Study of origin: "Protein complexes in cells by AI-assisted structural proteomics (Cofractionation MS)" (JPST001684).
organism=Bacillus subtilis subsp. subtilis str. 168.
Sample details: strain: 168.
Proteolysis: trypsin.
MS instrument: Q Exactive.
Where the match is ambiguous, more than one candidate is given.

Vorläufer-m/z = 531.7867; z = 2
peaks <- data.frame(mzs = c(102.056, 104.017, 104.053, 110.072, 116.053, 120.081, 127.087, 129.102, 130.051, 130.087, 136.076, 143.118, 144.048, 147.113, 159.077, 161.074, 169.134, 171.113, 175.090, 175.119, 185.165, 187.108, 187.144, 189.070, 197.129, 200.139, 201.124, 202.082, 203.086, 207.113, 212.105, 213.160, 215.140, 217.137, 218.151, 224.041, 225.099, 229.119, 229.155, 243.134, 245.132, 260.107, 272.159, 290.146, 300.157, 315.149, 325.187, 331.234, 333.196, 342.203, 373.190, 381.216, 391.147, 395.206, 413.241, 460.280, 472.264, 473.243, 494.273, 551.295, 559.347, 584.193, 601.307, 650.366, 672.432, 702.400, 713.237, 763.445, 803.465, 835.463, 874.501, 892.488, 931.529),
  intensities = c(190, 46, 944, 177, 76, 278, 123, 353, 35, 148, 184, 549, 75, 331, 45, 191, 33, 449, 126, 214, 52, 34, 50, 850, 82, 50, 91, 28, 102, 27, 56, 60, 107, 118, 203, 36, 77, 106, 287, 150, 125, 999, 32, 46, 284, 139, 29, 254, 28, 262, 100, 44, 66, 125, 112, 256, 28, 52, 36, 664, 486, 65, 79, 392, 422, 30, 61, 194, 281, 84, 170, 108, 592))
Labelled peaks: 260.107 [b3]; 104.053 [immonium M]; 189.070 [b2]; 931.529 [y9]; 559.347 [y5]; 672.432 [y6]; 129.102 [y1-18]; 147.113 [y1]; 803.465 [y7]; 342.203 [internal IVE]; 460.280 [y4]; 331.234 [y3]; 218.151 [y2]; 161.074 [a2]; 102.056 [immonium E]; 874.501 [y8]; 243.134 [internal EL]; 130.087 [y1-17]; 175.090 [internal AM-28]; 245.132 [internal MI]; 217.137 [internal MI-28]; 413.241 [internal VELA]; 215.140 [internal EL-28]; 229.119 [internal VE]; 203.086 [internal AM]; 373.190 [internal GAMI]; 201.124 [y2-17]; 391.147 [b4]; 213.160 [internal IV]; 473.243 [internal MIVE]; 185.165 [internal IV-28]; 200.139 [y2-18]
Best match: MGAMIVELAK
Confidence in the match: near certain, 99%
Modified residues: none | Chemical formula: C46H83N11O13S2 | Bond coverage: 9 of 9 | Source protein: Uncharacterized protein YjjA (yjjA, O34394) | Organism: Bacillus subtilis